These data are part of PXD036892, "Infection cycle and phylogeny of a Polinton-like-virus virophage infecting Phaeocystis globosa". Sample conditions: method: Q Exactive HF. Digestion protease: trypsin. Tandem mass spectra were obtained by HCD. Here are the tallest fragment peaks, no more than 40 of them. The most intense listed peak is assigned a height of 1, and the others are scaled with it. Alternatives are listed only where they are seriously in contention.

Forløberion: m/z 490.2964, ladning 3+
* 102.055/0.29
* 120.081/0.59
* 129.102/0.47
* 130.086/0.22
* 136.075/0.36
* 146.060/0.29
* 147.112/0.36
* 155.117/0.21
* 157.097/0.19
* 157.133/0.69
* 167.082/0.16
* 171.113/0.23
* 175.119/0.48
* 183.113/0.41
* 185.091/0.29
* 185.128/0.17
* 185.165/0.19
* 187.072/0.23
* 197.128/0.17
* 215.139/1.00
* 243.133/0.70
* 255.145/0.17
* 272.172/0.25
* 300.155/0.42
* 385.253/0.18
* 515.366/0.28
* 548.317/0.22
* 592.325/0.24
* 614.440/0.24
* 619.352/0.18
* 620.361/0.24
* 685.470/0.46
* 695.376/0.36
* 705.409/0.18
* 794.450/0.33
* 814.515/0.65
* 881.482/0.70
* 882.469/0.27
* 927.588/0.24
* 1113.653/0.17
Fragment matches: {"y1 +R": 175.119, "y4 +VLK": 515.366, "y5 +V": 614.440, "y6 +A": 685.470, "y7 +E": 814.515, "y8 +I": 927.588, "y10 +GE": 1113.653, "b2 +IE": 243.133, "a2": 215.139, "ELG internal": 300.155, "imm E": 102.055}
Putative IDs:
1. IELGEIEAVVLKR	firm
Modified residues: none | Theoretical neutral mass: 1467.8661 Da | Precursor mass error: +0.9 ppm | Share of listed intensity explained: 37% | Backbone bonds with an ion: 8 of 12 | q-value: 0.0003 | From protein: AMP-dependent synthetase/ligase domain-containing protein (PANT1444_LOCUS17847, A0A7S0HXK9) | Location: 267-279 | Measured neutral mass: 1467.867 Da